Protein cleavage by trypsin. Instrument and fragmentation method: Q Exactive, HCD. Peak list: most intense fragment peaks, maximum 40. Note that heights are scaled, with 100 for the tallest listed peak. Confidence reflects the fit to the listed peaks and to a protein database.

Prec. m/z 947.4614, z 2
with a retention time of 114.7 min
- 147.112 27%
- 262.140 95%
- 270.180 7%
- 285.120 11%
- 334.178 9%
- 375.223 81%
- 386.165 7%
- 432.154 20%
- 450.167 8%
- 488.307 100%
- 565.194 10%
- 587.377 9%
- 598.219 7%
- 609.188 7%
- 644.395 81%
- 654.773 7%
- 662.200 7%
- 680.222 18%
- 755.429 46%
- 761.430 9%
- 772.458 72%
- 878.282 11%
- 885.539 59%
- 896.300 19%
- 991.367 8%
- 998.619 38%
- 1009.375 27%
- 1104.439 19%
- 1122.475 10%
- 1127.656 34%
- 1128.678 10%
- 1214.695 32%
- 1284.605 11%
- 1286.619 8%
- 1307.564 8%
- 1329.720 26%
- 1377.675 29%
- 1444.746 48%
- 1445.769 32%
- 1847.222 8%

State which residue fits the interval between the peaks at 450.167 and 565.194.
The gap equals 115.027 and corresponds to aspartate (D), which has a residue mass of 115.027.

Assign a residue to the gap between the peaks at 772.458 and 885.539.
The step is 113.081; leucine or isoleucine (L/I) has residue mass 113.084 and matches it.

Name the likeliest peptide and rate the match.
TGGSM(ox)DDSELIQGVIIDK
ID confidence: 99%
Other candidates: none found

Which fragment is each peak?
mz,ion
147.112,y1
262.140,y2
270.180,internal GVI
285.120,b4-H2O
375.223,y3
386.165,b5-CH4SO
432.154,b5-H2O
450.167,b5
488.307,y4
565.194,b6
587.377,y5
644.395,y6
662.200,b7-H2O
680.222,b7
755.429,y7-NH3
772.458,y7
878.282,b9-H2O
885.539,y8
896.300,b9
991.367,b10-H2O
998.619,y9
1009.375,b10
1104.439,b11-H2O
1122.475,b11
1127.656,y10
1214.695,y11
1307.564,b13
1329.720,y12
1444.746,y13

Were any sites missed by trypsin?
The peptide contains none.

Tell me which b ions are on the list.
b5, b6, b7, b9, b10, b11 and b13.

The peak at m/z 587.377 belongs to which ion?
m/z 587.377 corresponds to y5, i.e. the last 5 residues (VIIDK), charge 1+.

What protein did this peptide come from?
Thermosome subunit (MMINT_18090, R9TCA0, Methanomassiliicoccus intestinalis), residues 205 to 222 (shared; other genes: 1).